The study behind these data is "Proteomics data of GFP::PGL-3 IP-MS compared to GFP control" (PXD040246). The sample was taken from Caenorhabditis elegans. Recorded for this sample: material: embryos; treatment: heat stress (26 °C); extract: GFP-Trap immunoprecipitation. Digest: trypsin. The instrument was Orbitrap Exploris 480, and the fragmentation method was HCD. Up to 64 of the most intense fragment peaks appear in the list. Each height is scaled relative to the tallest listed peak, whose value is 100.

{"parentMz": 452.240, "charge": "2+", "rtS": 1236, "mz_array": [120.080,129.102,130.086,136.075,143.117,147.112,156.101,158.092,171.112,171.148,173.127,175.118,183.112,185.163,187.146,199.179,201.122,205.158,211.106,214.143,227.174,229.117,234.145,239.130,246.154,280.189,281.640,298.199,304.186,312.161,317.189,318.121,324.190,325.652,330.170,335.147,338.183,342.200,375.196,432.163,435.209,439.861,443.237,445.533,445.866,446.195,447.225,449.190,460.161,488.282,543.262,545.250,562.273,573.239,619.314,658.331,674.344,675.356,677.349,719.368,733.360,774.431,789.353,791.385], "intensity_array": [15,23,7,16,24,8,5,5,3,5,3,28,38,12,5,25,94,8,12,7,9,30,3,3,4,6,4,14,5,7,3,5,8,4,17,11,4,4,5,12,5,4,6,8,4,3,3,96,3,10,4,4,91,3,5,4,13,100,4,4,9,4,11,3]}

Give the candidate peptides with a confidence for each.
EVLINC[+57.0215]R (confidence 0.99)

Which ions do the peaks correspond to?
| m/z | ion |
|---|---|
| 175.118 | y1 |
| 335.147 | y2 |
| 449.190 | y3 |
| 562.273 | y4 |
| 281.640 | y4(2+) |
| 675.356 | y5 |
| 338.183 | y5(2+) |
| 774.431 | y6 |
| 229.117 | b2 |
| 342.200 | b3 |
| 158.092 | y1-17 |
| 318.121 | y2-17 |
| 432.163 | y3-17 |
| 545.250 | y4-17 |
| 658.331 | y5-17 |
| 211.106 | b2-18 |
| 324.190 | b3-18 |
| 201.122 | a2 |
| 199.179 | internal LI-28 |
| 227.174 | internal LI |

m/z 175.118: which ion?
m/z 175.118 = y1; the last residue (R), charge 1+.